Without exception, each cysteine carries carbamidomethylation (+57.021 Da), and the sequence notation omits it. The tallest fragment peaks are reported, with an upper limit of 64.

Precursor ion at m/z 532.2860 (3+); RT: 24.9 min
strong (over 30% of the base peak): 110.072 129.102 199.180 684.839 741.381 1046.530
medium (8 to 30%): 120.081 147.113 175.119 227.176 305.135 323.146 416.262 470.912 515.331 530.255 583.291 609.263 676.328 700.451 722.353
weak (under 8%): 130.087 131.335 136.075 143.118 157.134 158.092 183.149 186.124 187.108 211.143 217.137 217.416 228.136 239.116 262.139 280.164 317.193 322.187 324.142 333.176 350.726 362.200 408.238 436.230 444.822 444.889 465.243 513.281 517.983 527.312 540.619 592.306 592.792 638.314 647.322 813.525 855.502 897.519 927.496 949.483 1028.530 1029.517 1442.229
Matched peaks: imm H at 110.072 | y1-H2O at 129.102 | y1-NH3 at 130.087 | y1 at 147.113 | a2 at 199.180 | b2 at 227.176 | internal LN at 228.136 | y5^2 at 305.135 | internal NAH at 323.146 | y3 at 362.200 | internal LNAH at 436.230 | y10-H2O^2 at 583.291 | y10^2 at 592.306 | y5 at 609.263 | y12-NH3^2 at 676.328 | y12^2 at 684.839 | y6 at 722.353 | y13^2 at 741.381 | y8 at 949.483 | y9-H2O at 1028.530 | y9-NH3 at 1029.517 | y9 at 1046.530
Sequence: LLNAHPNLLSCNTK
Conf.: confident, 99%
Modified residues: only the fixed ones
Calculated monoisotopic mass: 1593.8297 Da
Bonds covered: 9 of 13
Protein's organism: Homo sapiens
Order not shown by the fragments: N3-A4, N7-L8, S10-C11, N12-T13

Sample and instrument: Origin (species): Homo sapiens. Sample details: run type: fraction series; strain: Hep3B; material: cells; health: hepatocellular carcinoma; method: Q Exactive, data-dependent LC-MS/MS; fraction: fraction 15. Fragmentation mode: HCD.